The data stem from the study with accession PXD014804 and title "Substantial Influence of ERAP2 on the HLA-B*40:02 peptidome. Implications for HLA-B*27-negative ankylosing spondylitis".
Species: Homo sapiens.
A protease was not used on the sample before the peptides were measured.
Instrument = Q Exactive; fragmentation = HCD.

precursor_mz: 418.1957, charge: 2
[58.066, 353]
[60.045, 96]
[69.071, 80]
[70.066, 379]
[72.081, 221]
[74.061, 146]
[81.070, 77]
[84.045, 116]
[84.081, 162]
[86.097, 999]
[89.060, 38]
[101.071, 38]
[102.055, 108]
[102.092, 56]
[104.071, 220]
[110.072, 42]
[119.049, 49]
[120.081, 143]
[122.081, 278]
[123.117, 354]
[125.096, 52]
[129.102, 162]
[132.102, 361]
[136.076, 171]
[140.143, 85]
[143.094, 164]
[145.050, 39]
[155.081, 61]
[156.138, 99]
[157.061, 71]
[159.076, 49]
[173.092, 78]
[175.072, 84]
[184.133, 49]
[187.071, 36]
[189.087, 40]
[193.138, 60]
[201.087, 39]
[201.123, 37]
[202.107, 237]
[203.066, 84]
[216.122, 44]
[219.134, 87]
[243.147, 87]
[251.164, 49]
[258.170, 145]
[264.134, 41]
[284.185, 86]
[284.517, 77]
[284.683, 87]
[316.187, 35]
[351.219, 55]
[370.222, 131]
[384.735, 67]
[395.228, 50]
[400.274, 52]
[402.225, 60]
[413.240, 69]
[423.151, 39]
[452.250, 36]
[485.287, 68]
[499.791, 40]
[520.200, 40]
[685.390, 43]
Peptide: SDYGPPSL (firm, 98%)
PTMs: none | Formula: C37H54N8O14 | Mass error: +1.1 ppm | Matched intensity: 34% | Protein match: Cyclin-dependent kinase 2-associated protein 1 (CDK2AP1, O14519) | Residues: 40-47 | Protein's organism: Homo sapiens
Explained peaks: a1 60.045 | imm P 70.066 | imm L/I 86.097 | y1 132.102 | imm Y 136.076 | a2 175.072 | y2-H2O 201.123 | b2 203.066 | y2 219.134 | y3 316.187 | y4-H2O 395.228 | y4 413.240 | b4 423.151 | y5-H2O 452.250 | b5 520.200